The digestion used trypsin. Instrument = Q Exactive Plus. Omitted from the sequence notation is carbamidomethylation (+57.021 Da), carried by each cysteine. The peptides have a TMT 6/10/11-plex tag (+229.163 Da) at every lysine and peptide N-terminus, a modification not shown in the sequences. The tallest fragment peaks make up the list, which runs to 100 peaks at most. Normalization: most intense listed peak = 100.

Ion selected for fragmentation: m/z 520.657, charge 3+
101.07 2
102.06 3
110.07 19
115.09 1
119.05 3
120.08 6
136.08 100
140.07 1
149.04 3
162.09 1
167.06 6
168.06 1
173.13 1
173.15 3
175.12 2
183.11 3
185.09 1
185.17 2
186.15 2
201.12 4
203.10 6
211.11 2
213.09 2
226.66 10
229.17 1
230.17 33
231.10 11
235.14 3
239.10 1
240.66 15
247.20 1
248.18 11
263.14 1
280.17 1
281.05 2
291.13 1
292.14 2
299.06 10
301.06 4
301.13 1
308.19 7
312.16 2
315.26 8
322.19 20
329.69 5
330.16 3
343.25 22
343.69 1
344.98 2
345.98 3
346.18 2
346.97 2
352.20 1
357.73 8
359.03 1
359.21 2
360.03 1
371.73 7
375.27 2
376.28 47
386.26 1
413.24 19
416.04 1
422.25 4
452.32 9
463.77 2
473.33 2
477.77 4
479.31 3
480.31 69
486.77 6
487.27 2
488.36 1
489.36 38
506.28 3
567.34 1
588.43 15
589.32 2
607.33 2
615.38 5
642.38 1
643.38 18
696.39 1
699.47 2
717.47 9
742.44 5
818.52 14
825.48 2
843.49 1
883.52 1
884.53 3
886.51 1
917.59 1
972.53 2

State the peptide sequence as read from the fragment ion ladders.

The precursor has m/z 520.657 and charge 3+, which gives a neutral mass of 1558.949 Da.

The y-ion series, read from the C-terminus, with a start of 19.018 (water plus a proton):
y1 376.28: +357.26 = K(+229.16)
y2 489.36: +113.08 = L/I
y3 588.43: +99.07 = V
y4 717.47: +129.04 = E
y5 818.52: +101.05 = T
y6 917.59: +99.07 = V
Gap from the last y ion to MH+: 642.37 = an unread stretch

b series, reading in from the N-terminus, initial value a proton (1.007):
b1 343.25: +342.24 = L/I with the terminal +229.16
b2 480.31: +137.06 = H
b3 643.38: +163.07 = Y
b4 742.44: +99.06 = V
b5 843.49: +101.05 = T
b6 972.53: +129.04 = E
Subtract the last b ion from the whole peptide (MH+, less water): 569.42 = an unread stretch

With a calculated mass of 1558.949 Da, LHYVTEVIK is the matched peptide. Note that the steps do not separate L from I.

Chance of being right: 0.99
Assigned peaks: 102.06 = imm E, 110.07 = imm H, 136.08 = imm Y, 173.13 = int. VT-CO, 183.11 = int. VT-H2O, 201.12 = int. VT, 203.10 = int. TE-CO, 213.09 = int. TE-H2O, 230.17 = whole tag, 231.10 = int. TE, 235.14 = int. YV-CO, 240.66 = b(2)++, 263.14 = int. YV, 301.13 = int. HY, 312.16 = int. VTE-H2O, 315.26 = a(1)+, 322.19 = b(3)++, 330.16 = int. VTE, 343.25 = b(1)+, 371.73 = b(4)++, 376.28 = y(1)+, 413.24 = b(5)-H2O++, 422.25 = b(5)++, 452.32 = a(2)+, 477.77 = b(6)-H2O++, 480.31 = b(2)+, 486.77 = b(6)++, 489.36 = y(2)+, 588.43 = y(3)+, 615.38 = a(3)+, 643.38 = b(3)+, 699.47 = y(4)-H2O+, 717.47 = y(4)+, 742.44 = b(4)+, 818.52 = y(5)+, 825.48 = b(5)-H2O+, 843.49 = b(5)+, 917.59 = y(6)+, 972.53 = b(6)+